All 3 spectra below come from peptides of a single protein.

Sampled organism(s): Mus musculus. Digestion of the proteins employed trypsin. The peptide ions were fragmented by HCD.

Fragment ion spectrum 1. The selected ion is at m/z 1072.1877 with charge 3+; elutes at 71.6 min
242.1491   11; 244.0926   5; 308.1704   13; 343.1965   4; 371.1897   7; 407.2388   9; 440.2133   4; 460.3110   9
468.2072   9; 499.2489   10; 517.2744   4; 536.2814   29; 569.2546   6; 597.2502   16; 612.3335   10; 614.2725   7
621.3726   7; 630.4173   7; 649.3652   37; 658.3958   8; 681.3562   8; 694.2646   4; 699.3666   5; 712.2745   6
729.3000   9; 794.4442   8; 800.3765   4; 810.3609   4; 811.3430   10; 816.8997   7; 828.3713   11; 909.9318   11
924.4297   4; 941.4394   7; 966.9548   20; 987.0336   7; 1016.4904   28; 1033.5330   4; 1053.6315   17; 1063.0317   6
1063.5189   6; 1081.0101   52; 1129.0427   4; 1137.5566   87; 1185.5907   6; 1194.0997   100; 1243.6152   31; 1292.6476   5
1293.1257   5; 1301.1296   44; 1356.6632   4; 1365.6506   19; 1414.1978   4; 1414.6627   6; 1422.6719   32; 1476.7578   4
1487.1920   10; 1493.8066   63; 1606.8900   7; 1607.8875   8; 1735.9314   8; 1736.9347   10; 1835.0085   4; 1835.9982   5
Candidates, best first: {"AGLENEDVIIEVNGENVQEEPYDRVVER": "99%"}
Explained peaks: 242.15 b3, 244.09 int EN, 343.20 a4, 371.19 b4, 468.21 b5-NH3, 517.27 y8(2+), 597.25 b6-NH3, 614.27 b6, 658.40 y5, 712.27 b7-NH3, 729.30 b7, 800.38 a8, 810.36 b8-H2O, 811.34 b8-NH3, 816.90 y13(2+), 828.37 b8, 909.93 y15(2+), 924.43 b9-NH3, 941.44 b9, 966.95 y16(2+), 1016.49 y17(2+), 1033.53 y8, 1081.01 y18(2+), 1129.04 y19-NH3(2+), 1137.56 y19(2+), 1185.59 y20-NH3(2+), 1194.10 y20(2+), 1243.62 y21(2+), 1292.65 y22-NH3(2+), 1301.13 y22(2+), 1356.66 y23-H2O(2+), 1365.65 y23(2+), 1414.20 y24-NH3(2+), 1422.67 y24(2+), 1487.19 y25(2+)

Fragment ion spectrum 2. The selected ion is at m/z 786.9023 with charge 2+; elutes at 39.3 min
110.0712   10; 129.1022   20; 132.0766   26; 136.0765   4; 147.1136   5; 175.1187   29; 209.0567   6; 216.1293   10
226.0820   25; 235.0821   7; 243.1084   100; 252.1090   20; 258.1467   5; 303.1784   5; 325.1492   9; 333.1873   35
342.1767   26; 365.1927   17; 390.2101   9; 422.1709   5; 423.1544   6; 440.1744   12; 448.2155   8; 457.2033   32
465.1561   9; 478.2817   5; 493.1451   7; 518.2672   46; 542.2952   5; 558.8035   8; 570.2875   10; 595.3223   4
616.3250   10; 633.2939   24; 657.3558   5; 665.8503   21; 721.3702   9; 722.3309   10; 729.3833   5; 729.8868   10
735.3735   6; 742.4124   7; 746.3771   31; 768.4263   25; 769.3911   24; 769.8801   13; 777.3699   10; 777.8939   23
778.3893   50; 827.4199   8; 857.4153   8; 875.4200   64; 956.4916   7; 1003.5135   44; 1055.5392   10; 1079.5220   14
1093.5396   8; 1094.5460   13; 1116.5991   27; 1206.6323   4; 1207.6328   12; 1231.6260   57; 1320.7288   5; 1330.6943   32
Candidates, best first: {"NQVDLKELDQSQR": "99%"}
Explained peaks: 175.12 y1, 226.08 b2-NH3, 243.11 b2, 258.15 int KE, 303.18 y2, 325.15 b3-NH3, 342.18 b3, 390.21 y3, 440.17 b4-NH3, 457.20 b4, 518.27 y4, 542.30 a5, 558.80 y9(2+), 570.29 b5, 633.29 y5, 665.85 y11(2+), 721.37 y12-NH3(2+), 729.89 y12(2+), 746.38 y6, 777.89 prec-H2O(2+), 778.39 prec-NH3(2+), 827.42 b7, 857.42 y7-H2O, 875.42 y7, 1003.51 y8, 1055.54 b9, 1116.60 y9, 1231.63 y10, 1330.69 y11

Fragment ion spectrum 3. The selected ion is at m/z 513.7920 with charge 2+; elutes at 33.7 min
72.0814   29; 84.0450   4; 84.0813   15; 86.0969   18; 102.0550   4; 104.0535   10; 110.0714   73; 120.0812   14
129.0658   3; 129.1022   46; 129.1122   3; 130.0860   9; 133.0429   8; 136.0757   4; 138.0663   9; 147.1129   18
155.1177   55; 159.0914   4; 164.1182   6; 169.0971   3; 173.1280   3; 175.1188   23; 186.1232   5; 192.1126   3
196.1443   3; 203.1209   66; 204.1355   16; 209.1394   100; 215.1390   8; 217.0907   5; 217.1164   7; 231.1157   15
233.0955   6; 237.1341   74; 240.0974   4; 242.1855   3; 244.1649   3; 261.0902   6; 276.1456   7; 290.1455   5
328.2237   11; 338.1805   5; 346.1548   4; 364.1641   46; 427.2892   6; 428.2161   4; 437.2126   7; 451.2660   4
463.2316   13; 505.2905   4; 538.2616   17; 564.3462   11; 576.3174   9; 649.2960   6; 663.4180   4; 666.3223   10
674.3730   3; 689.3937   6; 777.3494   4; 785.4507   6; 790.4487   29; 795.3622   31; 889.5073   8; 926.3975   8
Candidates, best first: {"HVTLLVC[+57.0215]GK": "99%"}
Explained peaks: 72.08 immonium V, 84.08 immonium K-NH3, 86.10 immonium L/I, 110.07 immonium H, 129.10 y1-H2O, 130.09 y1-NH3, 133.04 immonium C(cam), 147.11 y1, 186.12 y2-H2O, 204.14 y2, 209.14 a2, 215.14 int TL, 237.13 b2, 328.22 int TLL, 338.18 b3, 346.15 y3-H2O, 364.16 y3, 427.29 int VTLL, 451.27 b4, 463.23 y4, 564.35 b5, 576.32 y5, 663.42 b6, 689.39 y6, 790.45 y7, 889.51 y8
Likely co-fragmented peptide: VMEQTFDR (2+), giving 175.12 y1, 231.12 b2, 290.15 y2, 437.21 y3, 538.26 y4, 666.32 y5, 795.36 y6, 926.40 y7

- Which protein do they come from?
  Na(+)/H(+) exchange regulatory cofactor NHE-RF3 (Pdzk1, Q9JIL4).

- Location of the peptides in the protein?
  NQVDLKELDQSQR (98-110), AGLENEDVIIEVNGENVQEEPYDRVVER (415-442), HVTLLVCGK (449-457).

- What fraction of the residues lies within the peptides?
  50 of 519 residues; coverage 10%.